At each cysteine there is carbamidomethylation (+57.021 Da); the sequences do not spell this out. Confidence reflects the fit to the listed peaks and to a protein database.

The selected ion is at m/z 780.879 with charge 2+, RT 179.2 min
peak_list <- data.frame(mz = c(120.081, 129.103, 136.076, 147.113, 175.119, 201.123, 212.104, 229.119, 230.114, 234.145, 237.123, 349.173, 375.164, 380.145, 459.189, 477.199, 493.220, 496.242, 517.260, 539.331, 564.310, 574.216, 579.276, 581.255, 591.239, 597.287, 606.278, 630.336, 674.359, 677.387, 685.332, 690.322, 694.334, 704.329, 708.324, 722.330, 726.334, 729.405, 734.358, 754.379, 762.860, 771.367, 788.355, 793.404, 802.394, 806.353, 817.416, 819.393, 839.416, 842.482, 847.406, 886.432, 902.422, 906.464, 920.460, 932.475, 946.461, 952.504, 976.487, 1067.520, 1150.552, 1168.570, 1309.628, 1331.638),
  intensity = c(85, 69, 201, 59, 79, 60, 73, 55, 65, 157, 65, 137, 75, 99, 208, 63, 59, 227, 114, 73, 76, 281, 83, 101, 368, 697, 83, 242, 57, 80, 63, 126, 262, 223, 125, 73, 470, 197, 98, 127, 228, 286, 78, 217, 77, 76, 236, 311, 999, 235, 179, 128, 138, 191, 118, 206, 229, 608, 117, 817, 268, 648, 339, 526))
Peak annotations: 147.113: y1 +K | 234.145: y2 +S | 349.173: y3 +D | 496.242: y4 +F | 597.287: y5 +T | 726.334: y6 +E | 839.416: y7 +L | 952.504: y8 +I | 1067.520: y9 +D | 1168.570: y10 +T | 1331.638: y11 +Y | 230.114: b2 +QT | 722.330: b6 | 129.103: y1-H2O | 579.276: y5-H2O | 708.324: y6-H2O | 212.104: b2-H2O | 375.164: b3-H2O | 477.199: b4-NH3 | 591.239: b5-H2O | 704.329: b6-H2O | 817.416: b7-H2O | 946.461: b8-H2O | 201.123: DI-CO internal | 229.119: DI internal | 380.145: YTD internal | 120.081: immonium F | 136.076: immonium Y
Top candidate: QTYTDILETFDSK
Est. probability: 0.99
Modifications: none
Backbone bonds with an ion: 11 of 12
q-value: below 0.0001
Protein's organism: Toxoplasma gondii
Measured neutral mass: 1559.743 Da
Stretches of unproven order: Q1-T2

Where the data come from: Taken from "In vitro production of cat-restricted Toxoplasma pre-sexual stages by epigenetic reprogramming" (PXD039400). Species in the dataset: Homo sapiens and Toxoplasma gondii RH. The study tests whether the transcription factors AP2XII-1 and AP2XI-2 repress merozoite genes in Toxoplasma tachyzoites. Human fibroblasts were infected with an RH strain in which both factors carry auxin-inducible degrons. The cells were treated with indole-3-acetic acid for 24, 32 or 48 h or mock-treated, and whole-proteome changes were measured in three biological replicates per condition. The sample: strain: RH AP2XII-1 mAID / AP2XI-2 mAID; material: infected human foreskin fibroblast cells; genotype: AP2XII-1 and AP2XI-2 conditional double knockdown (auxin-inducible degron); treatment: indole-3-acetic acid (AP2 depletion); time: 48 h; medium: DMEM with 10% fetal bovine serum. enzyme=trypsin. Source instrument: Q Exactive HF.